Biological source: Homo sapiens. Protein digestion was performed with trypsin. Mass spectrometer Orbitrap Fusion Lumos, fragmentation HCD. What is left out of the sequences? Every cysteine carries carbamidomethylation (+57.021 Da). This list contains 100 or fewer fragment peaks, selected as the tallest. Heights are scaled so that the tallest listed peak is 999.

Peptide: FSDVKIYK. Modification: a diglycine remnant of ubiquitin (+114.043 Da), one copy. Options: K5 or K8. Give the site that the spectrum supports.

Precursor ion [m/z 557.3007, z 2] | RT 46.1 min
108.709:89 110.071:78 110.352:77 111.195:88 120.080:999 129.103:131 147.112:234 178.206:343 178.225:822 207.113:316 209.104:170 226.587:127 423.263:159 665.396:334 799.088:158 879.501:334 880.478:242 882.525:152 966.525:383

The ions y1 at 147.112 and y3 at 423.263 fit K5 and not K8. The site of modification is K5; the peptide is FSDVK[+114.0429]IYK.

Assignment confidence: 99%
Fragment assignments: 147.112 (y1) | 423.263 (y3) | 665.396 (y4) | 879.501 (y6) | 966.525 (y7) | 129.103 (y1-H2O) | 207.113 (a2) | 120.080 (immonium F)